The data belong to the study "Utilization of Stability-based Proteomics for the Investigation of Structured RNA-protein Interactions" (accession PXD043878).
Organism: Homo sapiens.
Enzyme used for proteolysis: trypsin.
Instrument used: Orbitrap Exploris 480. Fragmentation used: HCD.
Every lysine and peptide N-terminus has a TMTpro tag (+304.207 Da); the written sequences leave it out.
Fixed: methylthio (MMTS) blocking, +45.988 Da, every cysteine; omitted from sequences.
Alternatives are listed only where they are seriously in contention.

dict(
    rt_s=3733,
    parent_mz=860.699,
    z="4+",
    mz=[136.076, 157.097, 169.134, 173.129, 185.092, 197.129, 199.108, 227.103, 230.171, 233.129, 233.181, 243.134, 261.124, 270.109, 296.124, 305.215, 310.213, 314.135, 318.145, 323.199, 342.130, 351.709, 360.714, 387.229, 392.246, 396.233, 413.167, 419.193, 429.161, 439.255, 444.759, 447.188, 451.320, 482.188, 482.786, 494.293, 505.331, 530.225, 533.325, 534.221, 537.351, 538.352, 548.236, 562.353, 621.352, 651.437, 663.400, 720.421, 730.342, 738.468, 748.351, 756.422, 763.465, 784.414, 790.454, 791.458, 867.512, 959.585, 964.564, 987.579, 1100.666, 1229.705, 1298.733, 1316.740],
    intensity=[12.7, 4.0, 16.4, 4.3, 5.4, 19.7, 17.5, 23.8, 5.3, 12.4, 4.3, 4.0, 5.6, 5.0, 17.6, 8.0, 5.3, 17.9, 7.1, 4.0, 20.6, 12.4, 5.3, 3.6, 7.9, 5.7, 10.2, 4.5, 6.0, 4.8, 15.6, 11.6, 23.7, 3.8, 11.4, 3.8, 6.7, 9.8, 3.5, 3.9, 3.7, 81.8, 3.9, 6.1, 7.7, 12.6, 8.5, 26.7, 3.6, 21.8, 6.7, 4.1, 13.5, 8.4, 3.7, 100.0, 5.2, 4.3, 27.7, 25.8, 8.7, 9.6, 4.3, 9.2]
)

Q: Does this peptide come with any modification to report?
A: No, none to report.

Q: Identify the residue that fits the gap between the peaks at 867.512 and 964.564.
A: The two peaks differ by 97.052; this matches proline (P), residue mass 97.053.

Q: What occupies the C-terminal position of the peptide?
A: It is lysine (K).

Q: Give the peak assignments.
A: 451.320: y1 +K | 538.352: y2 +S | 651.437: y3 +I | 738.468: y4 +S | 867.512: y5 +E | 964.564: y6 +P | 482.786: y6^2 | 392.246: b1 +S | 505.331: b2 +L | 562.353: b3 +G | 663.400: b4 +T | 720.421: b5 +G | 791.458: b6 +A | 987.579: b8 +PV | 1100.666: b9 +I | 1229.705: b10 +E | 1316.740: b11 +S | 1298.733: b11-H2O | 763.465: a6 | 959.585: a8 | 157.097: int SP-CO | 169.134: int PV-CO | 185.092: int SP | 197.129: int PV | 199.108: int PE-CO | 227.103: int PE | 233.129: int PY-CO | 243.134: int IE | 261.124: int PY | 296.124: int ESP-H2O | 310.213: int PVI | 314.135: int ESP | 318.145: int PYG | 342.130: int PED | 413.167: int PEDA | 429.161: int SPED | 439.255: int PVIE | 447.188: int PYGE | 548.236: int PYGET | 136.076: imm(Y) | 305.215: intact tag

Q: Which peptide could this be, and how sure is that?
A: SLGTGAPVIESPYGETISPEDAPESISK
Confidence in the match: near certain